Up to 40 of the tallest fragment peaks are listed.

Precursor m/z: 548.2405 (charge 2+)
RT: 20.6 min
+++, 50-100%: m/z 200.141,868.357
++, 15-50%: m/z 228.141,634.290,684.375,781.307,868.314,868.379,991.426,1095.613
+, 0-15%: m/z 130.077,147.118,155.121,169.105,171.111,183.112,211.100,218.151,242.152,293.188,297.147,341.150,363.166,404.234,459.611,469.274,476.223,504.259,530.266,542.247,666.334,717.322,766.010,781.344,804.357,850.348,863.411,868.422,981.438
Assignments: 868.357 (y7+) | 200.141 (a2+) | 634.290 (y5+) | 781.307 (y6+) | 850.348 (y7-H2O+) | 981.438 (y8+) | 404.234 (y3+) | 218.151 (y2+) | 717.322 (y6-CH4SO+) | 804.357 (y7-CH4SO+)
Best hit: NLSM(ox)DDWAK (99%)
Modifications: oxidation on M4 | Formula: C46H70N12O17S | Precursor error: -3.5 ppm | Backbone bonds with an ion: 6 of 8 | Order taken from the database: A8-K9

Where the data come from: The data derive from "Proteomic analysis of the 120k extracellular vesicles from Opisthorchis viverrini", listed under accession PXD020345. The sample comes from Opisthorchis viverrini. Recorded for this sample: material: 120k extracellular vesicles from adult worm excretory/secretory products; medium: RPMI 1640 with 1% glucose; extract: surface peptides (trypsin shaving). The sample was digested using trypsin. For these measurements the instrument was TripleTOF 6600.